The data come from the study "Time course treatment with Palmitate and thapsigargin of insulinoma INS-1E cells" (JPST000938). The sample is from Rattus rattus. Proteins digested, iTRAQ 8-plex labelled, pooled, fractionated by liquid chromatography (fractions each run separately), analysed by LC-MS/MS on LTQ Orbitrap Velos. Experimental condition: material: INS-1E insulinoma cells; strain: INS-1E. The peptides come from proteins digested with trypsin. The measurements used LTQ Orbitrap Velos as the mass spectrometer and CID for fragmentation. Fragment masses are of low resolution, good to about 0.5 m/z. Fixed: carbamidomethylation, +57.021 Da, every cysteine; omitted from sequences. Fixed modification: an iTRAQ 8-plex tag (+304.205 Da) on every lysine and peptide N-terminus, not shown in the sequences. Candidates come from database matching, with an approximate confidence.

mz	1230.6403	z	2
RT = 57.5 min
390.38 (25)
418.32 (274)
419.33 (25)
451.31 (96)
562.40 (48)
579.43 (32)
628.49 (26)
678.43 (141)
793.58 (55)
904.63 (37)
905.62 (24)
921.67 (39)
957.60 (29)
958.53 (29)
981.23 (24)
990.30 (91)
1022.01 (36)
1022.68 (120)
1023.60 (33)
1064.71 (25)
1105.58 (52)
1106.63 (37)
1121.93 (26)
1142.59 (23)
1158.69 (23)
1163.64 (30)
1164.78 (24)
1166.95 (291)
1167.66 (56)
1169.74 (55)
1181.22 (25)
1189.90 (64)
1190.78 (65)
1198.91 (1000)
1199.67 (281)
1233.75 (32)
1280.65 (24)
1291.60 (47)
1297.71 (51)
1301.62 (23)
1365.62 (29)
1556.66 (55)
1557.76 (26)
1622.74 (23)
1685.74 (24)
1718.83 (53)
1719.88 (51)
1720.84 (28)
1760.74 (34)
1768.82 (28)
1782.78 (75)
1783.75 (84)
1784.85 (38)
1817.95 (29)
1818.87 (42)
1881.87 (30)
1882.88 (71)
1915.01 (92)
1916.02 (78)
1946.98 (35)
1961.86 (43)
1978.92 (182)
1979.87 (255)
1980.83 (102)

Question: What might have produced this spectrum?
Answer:
1. LPLM[+15.9949]ECVQM[+15.9949]TQDVQK (almost certain, 99%)

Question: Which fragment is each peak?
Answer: 390.38 a(1), 418.32 b(1), 419.33 b(1) 13C, 451.31 y(1), 562.40 y(2)-NH3, 579.43 y(2), 628.49 b(3), 678.43 y(3), 793.58 y(4), 921.67 y(5), 1022.01 y(14)++, 1022.68 y(6), 1023.60 y(6) 13C, 1064.71 b(6), 1163.64 b(7), 1164.78 b(7) 13C, 1169.74 y(7), 1280.65 y(8)-NH3, 1291.60 b(8), 1297.71 y(8), 1556.66 y(10), 1557.76 y(10) 13C, 1685.74 y(11), 1782.78 b(12), 1783.75 b(12) 13C, 1881.87 b(13)